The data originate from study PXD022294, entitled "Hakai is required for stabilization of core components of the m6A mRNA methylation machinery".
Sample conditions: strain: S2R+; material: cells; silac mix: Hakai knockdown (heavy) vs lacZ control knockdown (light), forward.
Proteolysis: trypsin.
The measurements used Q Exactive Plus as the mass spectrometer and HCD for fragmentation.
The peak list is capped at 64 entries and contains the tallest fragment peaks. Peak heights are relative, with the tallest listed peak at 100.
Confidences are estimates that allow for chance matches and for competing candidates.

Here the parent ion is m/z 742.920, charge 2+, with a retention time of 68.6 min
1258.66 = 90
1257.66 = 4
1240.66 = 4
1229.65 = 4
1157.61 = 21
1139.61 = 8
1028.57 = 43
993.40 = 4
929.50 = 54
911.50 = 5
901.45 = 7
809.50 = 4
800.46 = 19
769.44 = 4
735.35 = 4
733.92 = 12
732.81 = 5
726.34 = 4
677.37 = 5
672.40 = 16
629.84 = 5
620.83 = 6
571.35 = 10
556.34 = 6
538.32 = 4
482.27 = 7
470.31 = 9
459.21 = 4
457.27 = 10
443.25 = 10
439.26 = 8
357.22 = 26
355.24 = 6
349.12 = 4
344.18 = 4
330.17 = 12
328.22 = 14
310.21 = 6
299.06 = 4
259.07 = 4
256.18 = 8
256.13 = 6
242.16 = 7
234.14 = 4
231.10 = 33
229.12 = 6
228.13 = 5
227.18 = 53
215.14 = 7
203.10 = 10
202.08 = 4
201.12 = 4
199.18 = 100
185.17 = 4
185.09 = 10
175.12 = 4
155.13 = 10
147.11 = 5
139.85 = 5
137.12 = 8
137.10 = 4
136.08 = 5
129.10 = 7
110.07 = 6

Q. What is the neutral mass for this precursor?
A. 1483.825 Da, the result of (m/z minus 1.00728) times 2.

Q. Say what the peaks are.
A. 155.13 (y1 +K(+8)), 256.18 (y2 +T), 357.22 (y3 +T), 470.31 (y4 +I), 571.35 (y5 +T), 672.40 (y6 +T), 800.46 (y7 +Q), 929.50 (y8 +E), 1028.57 (y9 +V), 1157.61 (y10 +E), 1258.66 (y11 +T), 629.84 (y11++), 227.18 (b2 +II), 328.22 (b3 +T), 457.27 (b4 +E), 556.34 (b5 +V), 137.12 (y1-H2O), 911.50 (y8-H2O), 1139.61 (y10-H2O), 1240.66 (y11-H2O), 620.83 (y11-H2O++), 677.37 (y12-H2O++), 310.21 (b3-H2O), 439.26 (b4-H2O), 538.32 (b5-H2O), 199.18 (a2), 733.92 (p-H2O++), 185.09 (internal-TT-H2O), 201.12 (internal-EV-CO), 203.10 (internal-TT), 215.14 (internal-IT), 229.12 (internal-EV), 231.10 (internal-TE), 330.17 (internal-TEV), 344.18 (internal-ITE), 443.25 (internal-ITEV), 459.21 (internal-TEVE)

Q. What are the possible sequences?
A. IITEVEQTTITTK(+8)
Est. probability: 0.99